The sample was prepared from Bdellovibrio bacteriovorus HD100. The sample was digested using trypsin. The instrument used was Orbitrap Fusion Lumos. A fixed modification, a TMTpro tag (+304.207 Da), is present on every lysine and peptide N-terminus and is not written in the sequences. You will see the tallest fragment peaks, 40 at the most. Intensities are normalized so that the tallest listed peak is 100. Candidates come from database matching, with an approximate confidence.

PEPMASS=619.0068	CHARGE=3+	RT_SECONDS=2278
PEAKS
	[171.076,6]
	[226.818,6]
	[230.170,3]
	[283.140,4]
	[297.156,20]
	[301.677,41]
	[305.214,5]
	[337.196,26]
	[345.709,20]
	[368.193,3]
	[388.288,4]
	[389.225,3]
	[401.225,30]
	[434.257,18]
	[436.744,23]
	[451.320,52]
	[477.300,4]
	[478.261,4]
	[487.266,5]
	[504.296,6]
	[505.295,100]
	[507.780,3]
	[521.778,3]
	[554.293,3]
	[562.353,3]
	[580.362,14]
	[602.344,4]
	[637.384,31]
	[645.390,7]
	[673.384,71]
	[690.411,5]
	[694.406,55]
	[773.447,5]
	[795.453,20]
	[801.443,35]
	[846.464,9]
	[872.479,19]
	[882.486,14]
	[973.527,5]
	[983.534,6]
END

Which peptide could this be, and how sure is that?
EAPAQATSTGGEK [secure, 99%]

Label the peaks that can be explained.
PAQ internal (297.16), cleaved tag (305.21), APAQ internal (368.19), y5-H2O++ (389.23), b1 (434.26), y1 (451.32), a2 (477.30), b2 (505.30), y2-H2O (562.35), y2 (580.36), b3 (602.34), y3 (637.38), a4 (645.39), b4 (673.38), y4 (694.41), a5 (773.45), y5 (795.45), b5 (801.44), b6 (872.48), y6 (882.49), b7 (973.53), y7 (983.53)